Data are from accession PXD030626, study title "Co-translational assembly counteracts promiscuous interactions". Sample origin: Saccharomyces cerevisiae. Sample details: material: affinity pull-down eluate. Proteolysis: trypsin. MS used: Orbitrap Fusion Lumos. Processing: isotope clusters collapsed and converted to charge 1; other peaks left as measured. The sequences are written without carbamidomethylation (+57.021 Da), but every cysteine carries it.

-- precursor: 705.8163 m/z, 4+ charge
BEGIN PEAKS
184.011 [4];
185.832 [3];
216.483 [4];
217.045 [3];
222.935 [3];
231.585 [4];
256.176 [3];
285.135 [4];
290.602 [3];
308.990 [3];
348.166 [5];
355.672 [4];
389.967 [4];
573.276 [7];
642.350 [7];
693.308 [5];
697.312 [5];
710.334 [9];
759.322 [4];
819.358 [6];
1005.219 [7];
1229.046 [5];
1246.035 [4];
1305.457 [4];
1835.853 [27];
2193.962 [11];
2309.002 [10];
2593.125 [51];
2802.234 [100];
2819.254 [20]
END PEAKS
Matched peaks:
573.276 y5
710.334 y6
355.672 y6²⁺
1835.853 y15
2193.962 y19
2309.002 y20
819.358 y21³⁺
2593.125 y22
693.308 y6-NH3
348.166 b3-NH3
1246.035 b22-H2O²⁺
256.176 internal RV
285.135 internal HF
Top candidate: QVHFDGEGDDRVDQQQQQHSSSHR (90%)
Modifications: none | Monoisotopic mass: 2819.2356 Da | Explained intensity: 44% | Bonds covered: 7 of 23 | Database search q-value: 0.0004 | Source protein: General transcription and DNA repair factor IIH subunit SSL1 (SSL1, Q04673) | Residues: 25-48 | Taxon: Saccharomyces cerevisiae | Order taken from the database: Q1-V2, G6-D9, D10-Q18, S20-R24